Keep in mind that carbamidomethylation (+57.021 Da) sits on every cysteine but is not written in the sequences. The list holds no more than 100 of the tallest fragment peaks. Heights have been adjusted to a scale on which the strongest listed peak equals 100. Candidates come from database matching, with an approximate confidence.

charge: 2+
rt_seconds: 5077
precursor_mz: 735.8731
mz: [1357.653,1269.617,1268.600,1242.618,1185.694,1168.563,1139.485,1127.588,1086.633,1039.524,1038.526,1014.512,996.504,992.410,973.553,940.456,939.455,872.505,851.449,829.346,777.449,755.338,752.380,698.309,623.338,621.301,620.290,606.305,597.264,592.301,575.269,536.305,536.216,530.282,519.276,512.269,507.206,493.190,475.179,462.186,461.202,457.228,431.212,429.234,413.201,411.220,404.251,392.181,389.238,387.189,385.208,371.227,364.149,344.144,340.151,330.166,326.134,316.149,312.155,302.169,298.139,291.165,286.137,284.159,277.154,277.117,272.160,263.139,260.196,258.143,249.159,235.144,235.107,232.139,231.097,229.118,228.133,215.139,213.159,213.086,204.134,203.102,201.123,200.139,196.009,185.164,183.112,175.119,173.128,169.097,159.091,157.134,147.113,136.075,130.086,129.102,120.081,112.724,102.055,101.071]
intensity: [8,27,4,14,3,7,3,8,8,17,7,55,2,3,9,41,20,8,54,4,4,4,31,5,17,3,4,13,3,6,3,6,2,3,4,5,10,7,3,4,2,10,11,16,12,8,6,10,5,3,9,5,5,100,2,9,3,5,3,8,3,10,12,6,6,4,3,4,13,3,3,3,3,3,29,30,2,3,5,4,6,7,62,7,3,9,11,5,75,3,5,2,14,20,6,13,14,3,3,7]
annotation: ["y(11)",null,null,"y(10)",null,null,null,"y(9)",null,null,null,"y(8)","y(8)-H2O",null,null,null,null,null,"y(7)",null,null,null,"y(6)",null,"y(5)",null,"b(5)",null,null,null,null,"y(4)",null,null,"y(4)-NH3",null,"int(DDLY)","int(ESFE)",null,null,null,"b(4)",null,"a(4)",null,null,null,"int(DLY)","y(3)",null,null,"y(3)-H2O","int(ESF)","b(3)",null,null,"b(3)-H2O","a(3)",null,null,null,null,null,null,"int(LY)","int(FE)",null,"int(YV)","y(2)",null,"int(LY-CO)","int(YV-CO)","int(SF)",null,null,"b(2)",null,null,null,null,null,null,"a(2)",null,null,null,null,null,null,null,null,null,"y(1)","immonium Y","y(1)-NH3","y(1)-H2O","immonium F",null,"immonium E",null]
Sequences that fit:
  LDDLYVESFEIK, high
Modified residues: none
Formula: C68H103N13O23
Monoisotopic mass: 1469.7290 Da
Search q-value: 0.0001
Taxon: Marchantia polymorpha
Precursor neutral mass: 1469.732 Da
Residues whose order the peaks leave open: none

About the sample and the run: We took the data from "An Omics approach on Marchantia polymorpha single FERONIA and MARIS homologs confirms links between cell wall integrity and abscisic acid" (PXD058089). The specimen is from Marchantia polymorpha. Enzymatic digestion was performed using trypsin. Tandem mass spectra were obtained on Q Exactive Plus by means of HCD fragmentation.